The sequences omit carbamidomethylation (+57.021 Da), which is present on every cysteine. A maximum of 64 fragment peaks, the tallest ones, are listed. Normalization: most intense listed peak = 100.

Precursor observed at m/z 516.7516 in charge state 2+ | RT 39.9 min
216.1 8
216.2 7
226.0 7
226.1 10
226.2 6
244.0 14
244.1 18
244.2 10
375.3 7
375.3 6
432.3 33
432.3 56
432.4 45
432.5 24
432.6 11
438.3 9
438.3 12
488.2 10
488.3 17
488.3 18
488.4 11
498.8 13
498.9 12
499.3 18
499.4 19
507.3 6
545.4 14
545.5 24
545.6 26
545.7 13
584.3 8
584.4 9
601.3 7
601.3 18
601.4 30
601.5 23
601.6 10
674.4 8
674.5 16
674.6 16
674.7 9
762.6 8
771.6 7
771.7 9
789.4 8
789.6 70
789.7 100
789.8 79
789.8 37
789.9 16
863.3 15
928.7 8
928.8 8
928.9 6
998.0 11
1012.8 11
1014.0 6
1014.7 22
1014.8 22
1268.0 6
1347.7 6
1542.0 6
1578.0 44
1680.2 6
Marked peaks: 375.3 = y3, 432.3 = y4, 545.6 = y5, 674.6 = y6, 789.7 = y7, 244.1 = b2, 488.3 = b4, 601.4 = b5, 771.6 = y7-H2O, 226.1 = b2-H2O, 584.4 = b5-NH3, 216.1 = a2
Match: NEDEIGSIR
Confidence: high, 90%
Next best: none
Monoisotopic mass: 1031.4884 Da
Explained intensity: 26%
Backbone bonds with an ion: 5 of 8
Measured neutral mass: 1031.489 Da

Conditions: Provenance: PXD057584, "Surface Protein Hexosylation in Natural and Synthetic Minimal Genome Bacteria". The study covers Mycoplasmoides genitalium G37 and Mycoplasma mycoides subsp. capri str. GM12. Conditions of this sample: strain: JCVI-Syn3A; material: membrane-enriched cell fraction; genotype: synthetic minimal genome; medium: SP4 medium with 3 mg/mL maltose; time: stationary phase; extract: trypsin/Lys-C digest, C18 cleanup. Enzyme used for proteolysis: trypsin. The instrument in this experiment was LTQ Orbitrap Velos Pro. Low-resolution MS/MS; allow 0.5 m/z on fragment masses.